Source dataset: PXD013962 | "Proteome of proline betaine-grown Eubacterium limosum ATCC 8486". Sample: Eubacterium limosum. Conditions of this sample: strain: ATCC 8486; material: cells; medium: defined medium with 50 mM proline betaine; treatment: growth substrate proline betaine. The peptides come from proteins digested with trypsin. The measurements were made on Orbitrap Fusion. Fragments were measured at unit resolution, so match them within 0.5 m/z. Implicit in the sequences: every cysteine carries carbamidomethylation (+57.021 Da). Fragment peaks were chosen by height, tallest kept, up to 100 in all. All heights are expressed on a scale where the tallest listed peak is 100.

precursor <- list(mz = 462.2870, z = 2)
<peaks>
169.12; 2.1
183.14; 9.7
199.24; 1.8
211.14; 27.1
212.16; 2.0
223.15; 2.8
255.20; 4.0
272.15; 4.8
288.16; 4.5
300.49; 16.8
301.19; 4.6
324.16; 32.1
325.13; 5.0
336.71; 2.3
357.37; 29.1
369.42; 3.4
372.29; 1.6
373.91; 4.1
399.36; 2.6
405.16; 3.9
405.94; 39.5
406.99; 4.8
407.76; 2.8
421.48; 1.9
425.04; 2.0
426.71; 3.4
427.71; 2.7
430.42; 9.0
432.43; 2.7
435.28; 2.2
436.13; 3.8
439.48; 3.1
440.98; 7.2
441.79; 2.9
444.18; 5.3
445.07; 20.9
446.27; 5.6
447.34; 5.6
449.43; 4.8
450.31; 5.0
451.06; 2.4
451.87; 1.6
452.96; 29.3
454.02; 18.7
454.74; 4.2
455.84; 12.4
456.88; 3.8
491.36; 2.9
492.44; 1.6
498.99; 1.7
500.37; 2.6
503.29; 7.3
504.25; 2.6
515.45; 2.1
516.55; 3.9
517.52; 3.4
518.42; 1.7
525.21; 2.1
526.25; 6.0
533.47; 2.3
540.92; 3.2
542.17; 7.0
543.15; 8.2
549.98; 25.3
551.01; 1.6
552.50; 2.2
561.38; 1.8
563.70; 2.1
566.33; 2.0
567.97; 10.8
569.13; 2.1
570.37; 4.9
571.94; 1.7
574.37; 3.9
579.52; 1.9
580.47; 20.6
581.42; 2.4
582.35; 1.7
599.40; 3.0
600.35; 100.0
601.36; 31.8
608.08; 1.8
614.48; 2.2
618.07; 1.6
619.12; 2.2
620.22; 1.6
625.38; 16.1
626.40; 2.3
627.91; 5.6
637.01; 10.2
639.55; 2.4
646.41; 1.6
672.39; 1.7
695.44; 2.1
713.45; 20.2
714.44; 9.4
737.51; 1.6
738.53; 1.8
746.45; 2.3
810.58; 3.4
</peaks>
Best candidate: LPLPASIGR - 0.99
Formula: C42H74N12O11
Mass error: -0.6 ppm
Share of listed intensity explained: 42%
Backbone bonds with an ion: 4 of 8
Order not shown by the fragments: A5-R9
Ion assignments: 600.35 y6, 405.94 y8^2+, 324.16 b3, 601.36 y6 iso1, 357.37 y7^2+, 211.14 b2, 713.45 y7, 183.14 a2, 714.44 y7 iso1, 503.29 y5, 810.58 y8, 504.25 y5 iso1, 695.44 y7-H2O